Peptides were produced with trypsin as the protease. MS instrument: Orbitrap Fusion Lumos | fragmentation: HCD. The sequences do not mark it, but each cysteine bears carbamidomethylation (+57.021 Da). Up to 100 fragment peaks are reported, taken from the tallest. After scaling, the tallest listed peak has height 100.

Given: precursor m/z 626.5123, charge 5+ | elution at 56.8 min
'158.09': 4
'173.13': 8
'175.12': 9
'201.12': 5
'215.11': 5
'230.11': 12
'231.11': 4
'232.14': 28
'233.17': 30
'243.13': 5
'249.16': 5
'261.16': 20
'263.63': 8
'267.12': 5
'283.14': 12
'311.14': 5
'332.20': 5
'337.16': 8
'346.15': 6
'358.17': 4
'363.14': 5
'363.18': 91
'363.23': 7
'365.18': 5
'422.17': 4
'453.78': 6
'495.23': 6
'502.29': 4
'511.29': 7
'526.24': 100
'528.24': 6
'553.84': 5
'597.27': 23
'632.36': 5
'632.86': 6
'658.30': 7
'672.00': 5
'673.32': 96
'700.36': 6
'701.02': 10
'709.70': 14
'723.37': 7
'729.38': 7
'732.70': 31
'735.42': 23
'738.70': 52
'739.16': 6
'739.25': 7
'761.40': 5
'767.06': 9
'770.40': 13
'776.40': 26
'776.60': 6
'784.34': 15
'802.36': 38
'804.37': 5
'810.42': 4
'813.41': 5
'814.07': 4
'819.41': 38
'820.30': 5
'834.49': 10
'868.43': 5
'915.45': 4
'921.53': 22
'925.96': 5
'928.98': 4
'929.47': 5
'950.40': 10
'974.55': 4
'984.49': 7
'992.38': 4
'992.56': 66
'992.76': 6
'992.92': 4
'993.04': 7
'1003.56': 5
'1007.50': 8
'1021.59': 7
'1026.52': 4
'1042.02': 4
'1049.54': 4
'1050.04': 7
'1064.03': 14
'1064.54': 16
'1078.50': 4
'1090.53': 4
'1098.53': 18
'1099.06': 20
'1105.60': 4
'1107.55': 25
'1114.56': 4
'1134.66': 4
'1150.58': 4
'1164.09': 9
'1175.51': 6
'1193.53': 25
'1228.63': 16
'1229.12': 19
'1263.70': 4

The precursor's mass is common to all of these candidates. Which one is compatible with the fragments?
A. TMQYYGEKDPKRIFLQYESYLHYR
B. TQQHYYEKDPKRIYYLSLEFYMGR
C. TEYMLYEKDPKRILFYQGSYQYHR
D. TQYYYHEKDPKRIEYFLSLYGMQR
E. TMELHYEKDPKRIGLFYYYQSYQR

Candidate B: TQQHYYEKDPKRIYYLSLEFYMGR. Match counts for b and y ions: 2 for A, 29 for B, 1 for C, 3 for D and 1 for E.

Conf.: confident, 99%
Fragment ions: y1-NH3 at 158.09; int LS-CO at 173.13; y1 at 175.12; int LS at 201.12; y2-NH3 at 215.11; b2 at 230.11; y2 at 232.14; int LE at 243.13; y4++ at 263.63; int FY-CO at 283.14; int FY at 311.14; y5++ at 337.16; y3-NH3 at 346.15; b3 at 358.17; y3 at 363.18; b4 at 495.23; y4 at 526.24; b9++ at 597.27; b5 at 658.30; b15+++ at 672.00; y5 at 673.32; b16+++ at 709.70; b17+++ at 738.70; b18+++ at 776.40; y6-H2O at 784.34; y6 at 802.36; b19+++ at 819.41; b20+++ at 868.43; y7 at 915.45; b14++ at 925.96; b7 at 950.40; b15++ at 1007.50; b16++ at 1064.03; b8 at 1078.50; y9-NH3 at 1098.53; b17++ at 1107.55; b18++ at 1164.09; b9-H2O at 1175.51; b9 at 1193.53; b19++ at 1228.63
Looks chimeric with: FLASVSTVLTSK [z=2] - b2 at 261.16; b3 at 332.20; y7 at 735.42; y8 at 834.49; y9 at 921.53; y10 at 992.56